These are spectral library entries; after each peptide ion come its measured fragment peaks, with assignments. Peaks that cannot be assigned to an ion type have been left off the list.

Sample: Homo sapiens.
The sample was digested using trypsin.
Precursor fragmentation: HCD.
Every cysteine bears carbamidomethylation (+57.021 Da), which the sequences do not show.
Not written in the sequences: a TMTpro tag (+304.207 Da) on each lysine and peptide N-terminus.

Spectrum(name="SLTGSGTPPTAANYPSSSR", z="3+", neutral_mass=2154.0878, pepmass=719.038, ms2=[(112.09, 14, "imm. R-NH3"), (171.11, 15, "int. TP-CO"), (175.12, 29, "y1"), (181.10, 12, "int. TP-H2O"), (199.11, 12, "int. TP"), (278.15, 11, "int. TPP-H2O"), (296.16, 12, "int. TPP"), (305.22, 16, "whole tag"), (367.20, 9, "int. PPTA"), (392.25, 28, "b1"), (438.24, 10, "int. PPTAA"), (505.33, 34, "b2"), (516.24, 11, "y5-NH3"), (533.27, 71, "y5"), (575.78, 21, "y11^2"), (606.38, 38, "b3"), (615.30, 13, "y12-H2O^2"), (624.30, 100, "y12^2"), (663.40, 38, "b4"), (696.33, 27, "y6"), (732.42, 8, "b5-H2O"), (750.43, 33, "b5"), (789.45, 14, "b6-H2O"), (807.45, 62, "b6"), (810.37, 41, "y7"), (880.51, 36, "a7"), (881.41, 51, "y8"), (890.50, 20, "b7-H2O"), (908.50, 55, "b7"), (952.45, 53, "y9"), (1053.49, 43, "y10"), (1132.53, 20, "y11-H2O"), (1150.55, 97, "y11"), (1247.60, 47, "y12")])
Confidence in the match: 0.99

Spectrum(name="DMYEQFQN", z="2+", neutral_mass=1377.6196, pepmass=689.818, ms2=[(120.08, 100, "imm. F"), (136.08, 42, "imm. Y"), (240.10, 7, "int. EQ-H2O"), (243.11, 28, "y2-H2O"), (244.09, 20, "y2-NH3"), (248.14, 3, "int. QF-CO"), (258.11, 3, "int. EQ"), (261.12, 7, "y2"), (275.10, 4, "int. YE-H2O"), (276.13, 13, "int. QF"), (293.11, 5, "int. YE"), (305.21, 13, "whole tag"), (391.16, 4, "y3-NH3"), (420.24, 34, "b1"), (523.29, 7, "a2"), (551.28, 58, "b2"), (686.35, 18, "a3"), (714.34, 56, "b3"), (815.39, 11, "a4"), (843.39, 45, "b4"), (943.45, 11, "a5"), (971.45, 32, "b5")])
Confidence in the match: 0.98

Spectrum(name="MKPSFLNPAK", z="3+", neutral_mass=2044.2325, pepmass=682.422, ms2=[(305.21, 28, "whole tag"), (310.21, 8, "y3^2"), (434.78, 16, "b2^2"), (436.26, 12, "b1"), (451.32, 53, "y1"), (522.36, 19, "y2"), (600.36, 32, "b5^2"), (619.41, 100, "y3"), (656.90, 21, "b6^2"), (676.75, 8, "parent-NH3^3"), (713.92, 49, "b7^2"), (733.45, 40, "y4"), (868.56, 19, "b2"), (1177.68, 16, "y8"), (1199.71, 8, "b5"), (1426.85, 15, "b7")])
Confidence in the match: 0.99